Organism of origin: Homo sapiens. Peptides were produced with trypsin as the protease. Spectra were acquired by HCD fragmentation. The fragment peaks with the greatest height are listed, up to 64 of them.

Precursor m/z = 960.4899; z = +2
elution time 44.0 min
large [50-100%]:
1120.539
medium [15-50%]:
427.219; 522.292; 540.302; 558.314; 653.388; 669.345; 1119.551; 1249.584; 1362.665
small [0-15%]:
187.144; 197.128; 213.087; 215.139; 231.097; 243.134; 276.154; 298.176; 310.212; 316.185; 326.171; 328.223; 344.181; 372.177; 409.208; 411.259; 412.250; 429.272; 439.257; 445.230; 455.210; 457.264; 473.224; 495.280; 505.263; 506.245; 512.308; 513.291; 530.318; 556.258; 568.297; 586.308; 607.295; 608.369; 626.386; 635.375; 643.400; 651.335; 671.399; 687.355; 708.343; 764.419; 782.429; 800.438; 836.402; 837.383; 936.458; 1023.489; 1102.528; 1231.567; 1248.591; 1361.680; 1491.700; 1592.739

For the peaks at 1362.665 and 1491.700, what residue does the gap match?
The separation is 129.035, consistent with glutamate (E) at residue mass 129.043.

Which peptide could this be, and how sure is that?
ITLTEIEPSVETTTQ[+0.9840]EK
Est. probability: 0.99

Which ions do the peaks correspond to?
187.14 = a(2) | 197.13 = b(2)-H2O | 213.09 = internal-TE-H2O | 215.14 = b(2) | 231.10 = internal-TE | 243.13 = internal-EI | 276.15 = y(2) | 298.18 = internal-TLT-H2O | 310.21 = b(3)-H2O | 316.19 = internal-TLT | 326.17 = internal-LTE-H2O | 328.22 = b(3) | 344.18 = internal-LTE | 372.18 = internal-EIE | 411.26 = b(4)-H2O | 427.22 = internal-IEPS | 429.27 = b(4) | 445.23 = internal-TLTE | 457.26 = internal-LTEI | 473.22 = internal-TEIE | 506.25 = y(4) | 530.32 = a(5) | 540.30 = b(5)-H2O | 558.31 = b(5) | 607.30 = y(5) | 643.40 = a(6) | 653.39 = b(6)-H2O | 671.40 = b(6) | 708.34 = y(6) | 782.43 = b(7)-H2O | 800.44 = b(7) | 837.38 = y(7) | 936.46 = y(8) | 1023.49 = y(9) | 1102.53 = y(10)-H2O | 1120.54 = y(10) | 1231.57 = y(11)-H2O | 1249.58 = y(11) | 1362.67 = y(12) | 1491.70 = y(13) | 1592.74 = y(14)

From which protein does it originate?
Reticulon-1 (RTN1, Q16799), residues 283 to 299.

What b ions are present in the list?
b2, b3, b4, b5, b6 and b7.

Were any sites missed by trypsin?
None present.

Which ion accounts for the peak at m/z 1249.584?
The ion y(11) accounts for m/z 1249.584: the last 11 residues (EPSVETTTQEK), charge 1+.